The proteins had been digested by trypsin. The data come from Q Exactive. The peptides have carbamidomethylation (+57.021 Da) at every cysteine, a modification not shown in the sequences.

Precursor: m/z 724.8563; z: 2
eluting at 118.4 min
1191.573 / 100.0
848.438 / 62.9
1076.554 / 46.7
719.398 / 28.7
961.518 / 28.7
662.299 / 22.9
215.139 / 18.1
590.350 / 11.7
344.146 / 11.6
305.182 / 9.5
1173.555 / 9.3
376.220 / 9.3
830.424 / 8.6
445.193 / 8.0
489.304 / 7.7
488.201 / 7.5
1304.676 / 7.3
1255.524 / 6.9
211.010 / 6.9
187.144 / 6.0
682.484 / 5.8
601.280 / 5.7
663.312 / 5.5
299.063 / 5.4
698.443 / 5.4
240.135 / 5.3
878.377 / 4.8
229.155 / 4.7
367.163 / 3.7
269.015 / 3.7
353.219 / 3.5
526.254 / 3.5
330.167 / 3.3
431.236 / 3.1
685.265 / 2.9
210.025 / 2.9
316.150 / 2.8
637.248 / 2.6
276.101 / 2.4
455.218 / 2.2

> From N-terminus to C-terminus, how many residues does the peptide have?
Residues: 13.

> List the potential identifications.
- (carb)-TIDDLEETLASAK, probability 0.85

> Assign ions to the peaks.
305.182 y3, 376.220 y4, 489.304 y5, 590.350 y6, 719.398 y7, 848.438 y8, 961.518 y9, 1076.554 y10, 1191.573 y11, 1304.676 y12, 488.201 b4, 601.280 b5, 830.424 y8-H2O, 1173.555 y11-H2O, 240.135 b2-H2O, 187.144 int(TL-CO), 215.139 int(TL), 344.146 int(IDD)